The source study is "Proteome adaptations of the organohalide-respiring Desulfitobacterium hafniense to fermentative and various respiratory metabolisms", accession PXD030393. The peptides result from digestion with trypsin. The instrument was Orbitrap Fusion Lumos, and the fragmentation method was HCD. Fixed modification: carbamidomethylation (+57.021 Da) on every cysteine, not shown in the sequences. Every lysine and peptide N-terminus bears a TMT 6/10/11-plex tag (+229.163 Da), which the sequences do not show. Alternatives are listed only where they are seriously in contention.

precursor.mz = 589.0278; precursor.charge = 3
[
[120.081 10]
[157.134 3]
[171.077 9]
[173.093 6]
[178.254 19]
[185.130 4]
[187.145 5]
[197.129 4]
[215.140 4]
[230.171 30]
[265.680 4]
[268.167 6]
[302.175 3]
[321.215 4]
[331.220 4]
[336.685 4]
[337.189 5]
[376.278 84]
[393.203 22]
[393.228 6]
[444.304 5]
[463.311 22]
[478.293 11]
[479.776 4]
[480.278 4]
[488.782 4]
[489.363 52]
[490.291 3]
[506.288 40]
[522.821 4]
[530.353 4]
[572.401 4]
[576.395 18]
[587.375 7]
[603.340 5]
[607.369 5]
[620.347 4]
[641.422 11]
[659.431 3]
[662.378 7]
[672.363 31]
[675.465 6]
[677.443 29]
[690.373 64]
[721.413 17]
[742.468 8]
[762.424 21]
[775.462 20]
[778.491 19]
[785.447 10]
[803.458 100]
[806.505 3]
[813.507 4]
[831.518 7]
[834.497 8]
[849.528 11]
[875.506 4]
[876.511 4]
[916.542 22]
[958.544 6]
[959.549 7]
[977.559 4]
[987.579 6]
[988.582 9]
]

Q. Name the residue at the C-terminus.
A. K, that is, lysine.

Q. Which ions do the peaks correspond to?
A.
376.278,y1 +K
489.363,y2 +L
677.443,y4 +ST
778.491,y5 +T
849.528,y6 +A
393.203,b1 +M(diox)
506.288,b2 +I
603.340,b3 +P
690.373,b4 +S
803.458,b5 +L
916.542,b6 +L
987.579,b7 +A
572.401,y3-18
659.431,y4-18
831.518,y6-18
672.363,b4-18
785.447,b5-18
478.293,a2
662.378,a4
775.462,a5
157.134,int(LA-28)
173.093,int(AT)
185.130,int(LA)
187.145,int(TL-28)
197.129,int(TL-18)
215.140,int(TL)
302.175,int(STL)
230.171,tag ion

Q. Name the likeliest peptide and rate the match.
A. M(diox)IPSLLATSTLK - 0.90

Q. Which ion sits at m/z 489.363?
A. Peak m/z 489.363 -> y2: the last 2 residues (LK), charge 1+.